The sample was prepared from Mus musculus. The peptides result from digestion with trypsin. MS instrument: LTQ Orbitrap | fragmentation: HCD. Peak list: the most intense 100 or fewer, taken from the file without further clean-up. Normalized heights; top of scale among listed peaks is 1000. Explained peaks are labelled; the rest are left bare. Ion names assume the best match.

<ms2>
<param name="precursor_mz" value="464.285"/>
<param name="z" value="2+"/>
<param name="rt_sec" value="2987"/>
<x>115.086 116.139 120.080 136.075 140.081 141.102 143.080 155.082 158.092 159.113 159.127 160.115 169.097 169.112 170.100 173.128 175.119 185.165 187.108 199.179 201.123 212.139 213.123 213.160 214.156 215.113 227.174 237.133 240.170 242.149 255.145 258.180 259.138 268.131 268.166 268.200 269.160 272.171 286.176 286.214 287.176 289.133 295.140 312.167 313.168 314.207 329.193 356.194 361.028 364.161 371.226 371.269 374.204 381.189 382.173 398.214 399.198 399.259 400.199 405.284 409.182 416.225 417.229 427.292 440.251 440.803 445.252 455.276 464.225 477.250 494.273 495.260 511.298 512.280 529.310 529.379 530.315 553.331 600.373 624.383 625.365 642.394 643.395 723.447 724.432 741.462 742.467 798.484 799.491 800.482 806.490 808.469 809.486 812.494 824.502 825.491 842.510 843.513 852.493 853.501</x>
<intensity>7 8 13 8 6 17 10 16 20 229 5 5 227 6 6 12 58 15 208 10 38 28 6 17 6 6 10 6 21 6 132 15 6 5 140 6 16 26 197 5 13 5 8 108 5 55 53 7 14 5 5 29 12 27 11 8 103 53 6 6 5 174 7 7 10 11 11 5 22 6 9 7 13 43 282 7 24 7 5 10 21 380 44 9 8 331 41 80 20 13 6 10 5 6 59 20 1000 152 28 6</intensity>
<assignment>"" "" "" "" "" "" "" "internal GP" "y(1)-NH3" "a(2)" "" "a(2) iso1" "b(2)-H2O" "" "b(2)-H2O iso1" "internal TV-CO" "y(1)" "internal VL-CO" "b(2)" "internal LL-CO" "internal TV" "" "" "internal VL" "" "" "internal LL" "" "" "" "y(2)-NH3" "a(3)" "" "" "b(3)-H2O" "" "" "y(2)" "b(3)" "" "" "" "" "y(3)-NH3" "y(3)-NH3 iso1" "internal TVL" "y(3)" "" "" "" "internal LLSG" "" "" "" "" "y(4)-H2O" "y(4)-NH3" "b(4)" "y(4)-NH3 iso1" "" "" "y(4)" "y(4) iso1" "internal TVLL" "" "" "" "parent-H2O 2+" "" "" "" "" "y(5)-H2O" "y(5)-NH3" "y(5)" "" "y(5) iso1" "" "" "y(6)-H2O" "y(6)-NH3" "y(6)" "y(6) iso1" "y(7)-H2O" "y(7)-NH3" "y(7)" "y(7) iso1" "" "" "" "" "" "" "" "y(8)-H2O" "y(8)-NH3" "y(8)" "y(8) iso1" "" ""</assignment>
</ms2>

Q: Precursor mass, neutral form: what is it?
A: The neutral mass is 926.555 Da, from (m/z − 1.00728) × 2.

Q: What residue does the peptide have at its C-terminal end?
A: R = arginine.

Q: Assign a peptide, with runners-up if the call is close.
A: (me2)-GTVLLSGPR
ID confidence: 0.90

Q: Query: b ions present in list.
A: b2, b3 and b4.

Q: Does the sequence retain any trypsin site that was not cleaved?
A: Missed sites: 0.

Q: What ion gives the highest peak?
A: The identity of the m/z 842.510 peak is y(8): the last 8 residues (TVLLSGPR), charge 1+.